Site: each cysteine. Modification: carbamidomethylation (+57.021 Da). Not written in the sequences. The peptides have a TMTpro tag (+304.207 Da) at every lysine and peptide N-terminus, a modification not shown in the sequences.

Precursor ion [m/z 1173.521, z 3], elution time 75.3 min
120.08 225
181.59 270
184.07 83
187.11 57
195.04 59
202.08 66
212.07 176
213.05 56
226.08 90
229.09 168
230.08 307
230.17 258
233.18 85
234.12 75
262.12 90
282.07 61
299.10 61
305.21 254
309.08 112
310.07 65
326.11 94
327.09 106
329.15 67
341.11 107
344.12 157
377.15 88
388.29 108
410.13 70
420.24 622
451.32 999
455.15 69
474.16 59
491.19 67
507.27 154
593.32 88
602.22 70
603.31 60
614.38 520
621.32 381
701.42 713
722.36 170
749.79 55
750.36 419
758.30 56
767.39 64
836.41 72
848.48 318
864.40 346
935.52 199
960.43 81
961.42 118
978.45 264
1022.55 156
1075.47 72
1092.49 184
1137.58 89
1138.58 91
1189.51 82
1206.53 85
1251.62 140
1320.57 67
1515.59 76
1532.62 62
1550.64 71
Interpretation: DSNENNNNNNDVENDNFNDSSFSYK
Confidence: very strong, 99%
Lower-ranked matches: none in contention
Modified residues: only the fixed ones
Elemental formula: C132[13C]14H214N38[15N]4O59
Monoisotopic mass: 3517.5387 Da
Bonds covered: 17 of 24
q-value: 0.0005
Source protein: Polyadenylate-binding protein-interacting protein 1, putative (PF3D7_1107300, Q8IIS9)
Precursor neutral mass: 3517.541 Da
Order taken from the database: N10-F17
Identified fragments: 451.32 is y1, 614.38 is y2, 701.42 is y3, 848.48 is y4, 935.52 is y5, 1022.55 is y6, 1137.58 is y7, 1251.62 is y8, 420.24 is b1, 507.27 is b2, 621.32 is b3, 750.36 is b4, 864.40 is b5, 978.45 is b6, 1092.49 is b7, 1206.53 is b8, 1320.57 is b9, 603.31 is b3-H2O, 960.43 is b6-H2O, 961.42 is b6-NH3, 1075.47 is b7-NH3, 1189.51 is b8-NH3, 1532.62 is b11-NH3, 593.32 is a3, 722.36 is a4, 836.41 is a5, 184.07 is internal-SN-H2O, 202.08 is internal-SN, 229.09 is internal-NN, 230.08 is internal-ND, 234.12 is internal-NF-CO, 262.12 is internal-NF, 329.15 is internal-NDV, 344.12 is internal-NND, 377.15 is internal-DNF, 491.19 is internal-NDNF, 120.08 is imm. F, 305.21 is intact tag, 1138.58 is y7 M+1

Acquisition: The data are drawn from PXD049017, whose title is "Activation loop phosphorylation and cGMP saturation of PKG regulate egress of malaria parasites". The sample was sourced from Plasmodium falciparum 3D7. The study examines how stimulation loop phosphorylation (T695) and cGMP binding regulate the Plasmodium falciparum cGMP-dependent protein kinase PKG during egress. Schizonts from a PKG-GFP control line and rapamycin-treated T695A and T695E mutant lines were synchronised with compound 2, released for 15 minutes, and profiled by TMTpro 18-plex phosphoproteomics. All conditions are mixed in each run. The sample: strain: 3D7; material: schizonts; treatment: compound 2 for 2 h then washout for 15 min; extract: phosphopeptides (SMOAC TiO2 and Fe-NTA), high pH reversed-phase fraction; tmt mix: PKG-GFP control, pkg T695A and pkg T695E lines (rapamycin treated), 3 biological x 2 technical replicates; fraction: 4. Proteins were digested with trypsin. For these measurements the instrument was Orbitrap Eclipse and fragmentation was done by HCD.